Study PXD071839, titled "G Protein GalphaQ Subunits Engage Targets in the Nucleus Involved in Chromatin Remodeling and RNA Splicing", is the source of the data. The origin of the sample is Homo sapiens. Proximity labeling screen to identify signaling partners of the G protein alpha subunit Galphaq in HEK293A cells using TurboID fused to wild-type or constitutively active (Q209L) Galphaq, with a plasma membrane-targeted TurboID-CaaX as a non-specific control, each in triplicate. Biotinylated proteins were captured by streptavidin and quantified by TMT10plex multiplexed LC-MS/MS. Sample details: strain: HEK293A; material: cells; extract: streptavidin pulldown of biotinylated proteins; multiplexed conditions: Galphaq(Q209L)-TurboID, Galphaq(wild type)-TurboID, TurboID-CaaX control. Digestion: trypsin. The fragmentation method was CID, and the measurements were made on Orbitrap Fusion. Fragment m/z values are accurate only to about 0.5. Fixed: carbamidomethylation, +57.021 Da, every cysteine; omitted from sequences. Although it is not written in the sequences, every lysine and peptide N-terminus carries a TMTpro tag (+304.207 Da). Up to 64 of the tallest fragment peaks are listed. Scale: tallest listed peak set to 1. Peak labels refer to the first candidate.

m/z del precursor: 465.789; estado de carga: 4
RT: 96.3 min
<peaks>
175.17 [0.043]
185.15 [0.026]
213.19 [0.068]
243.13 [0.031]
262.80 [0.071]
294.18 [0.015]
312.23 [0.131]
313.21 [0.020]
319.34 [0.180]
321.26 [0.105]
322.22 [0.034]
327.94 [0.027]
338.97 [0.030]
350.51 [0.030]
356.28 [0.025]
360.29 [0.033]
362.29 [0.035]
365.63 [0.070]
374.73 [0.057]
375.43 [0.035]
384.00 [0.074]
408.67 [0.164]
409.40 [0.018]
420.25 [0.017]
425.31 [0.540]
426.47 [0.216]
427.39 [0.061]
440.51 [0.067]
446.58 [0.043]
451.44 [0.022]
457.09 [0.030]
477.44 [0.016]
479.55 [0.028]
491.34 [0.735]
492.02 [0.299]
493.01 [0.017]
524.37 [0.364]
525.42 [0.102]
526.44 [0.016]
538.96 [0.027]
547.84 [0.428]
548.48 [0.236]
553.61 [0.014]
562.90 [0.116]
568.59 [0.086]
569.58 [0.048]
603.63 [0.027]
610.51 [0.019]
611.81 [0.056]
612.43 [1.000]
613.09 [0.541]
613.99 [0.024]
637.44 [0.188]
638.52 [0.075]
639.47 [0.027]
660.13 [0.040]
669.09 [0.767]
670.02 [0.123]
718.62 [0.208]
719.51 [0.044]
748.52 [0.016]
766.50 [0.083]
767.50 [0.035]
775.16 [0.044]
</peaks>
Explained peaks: 175.17 (y1) | 312.23 (y2) | 319.34 (y5++) | 420.25 (b1) | 425.31 (y3) | 426.47 (y3 13C) | 491.34 (b3++) | 524.37 (y4) | 525.42 (y4 13C) | 547.84 (b4++) | 562.90 (b9+++) | 612.43 (b5++) | 637.44 (y5) | 638.52 (y5 13C) | 669.09 (b6++) | 718.62 (b7++) | 766.50 (y6) | 767.50 (y6 13C) | 775.16 (b8++)
Proposed sequence: DKEIELVIHR
How sure: 99%
Calculated monoisotopic mass: 1859.1126 Da
Intensity explained: 65%
Bond coverage: 8 of 9
Protein: Centrosomal protein of 131 kDa (CEP131, Q9UPN4)
Residues: 897-906
Measured neutral mass: 1859.127 Da